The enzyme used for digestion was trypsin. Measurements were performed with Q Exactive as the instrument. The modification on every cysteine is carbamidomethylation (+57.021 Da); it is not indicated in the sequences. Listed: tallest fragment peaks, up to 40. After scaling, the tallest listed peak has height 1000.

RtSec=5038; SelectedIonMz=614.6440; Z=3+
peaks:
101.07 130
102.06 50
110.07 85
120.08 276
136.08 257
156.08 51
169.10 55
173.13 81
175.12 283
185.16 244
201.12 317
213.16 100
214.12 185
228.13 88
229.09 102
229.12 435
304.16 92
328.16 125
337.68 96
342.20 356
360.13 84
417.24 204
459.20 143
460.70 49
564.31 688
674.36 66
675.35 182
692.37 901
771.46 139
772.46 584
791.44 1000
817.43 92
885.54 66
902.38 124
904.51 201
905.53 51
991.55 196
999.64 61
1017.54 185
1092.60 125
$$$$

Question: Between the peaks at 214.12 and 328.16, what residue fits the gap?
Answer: Gap 114.04: asparagine (N), residue mass 114.04.

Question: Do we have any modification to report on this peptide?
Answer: None.

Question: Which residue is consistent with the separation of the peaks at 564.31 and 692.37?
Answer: The residue mass of glutamine (Q) is 128.06, which matches the gap of 128.06.

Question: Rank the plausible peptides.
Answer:
1. VNNMYQTSLVQFLER 0.99

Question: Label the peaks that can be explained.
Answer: 101.07 -> Q immonium | 102.06 -> E immonium | 120.08 -> F immonium | 136.08 -> Y immonium | 173.13 -> SL-CO internal | 175.12 -> y(1) | 185.16 -> LV-CO internal | 201.12 -> SL internal | 213.16 -> LV internal | 214.12 -> b(2) | 228.13 -> VQ internal | 229.09 -> NN internal | 304.16 -> y(2) | 328.16 -> b(3) | 337.68 -> y(5)-H2O^2+ | 360.13 -> NNM internal | 417.24 -> y(3) | 459.20 -> b(4) | 564.31 -> y(4) | 674.36 -> y(5)-H2O | 675.35 -> y(5)-NH3 | 692.37 -> y(5) | 791.44 -> y(6) | 904.51 -> y(7) | 991.55 -> y(8) | 1092.60 -> y(9)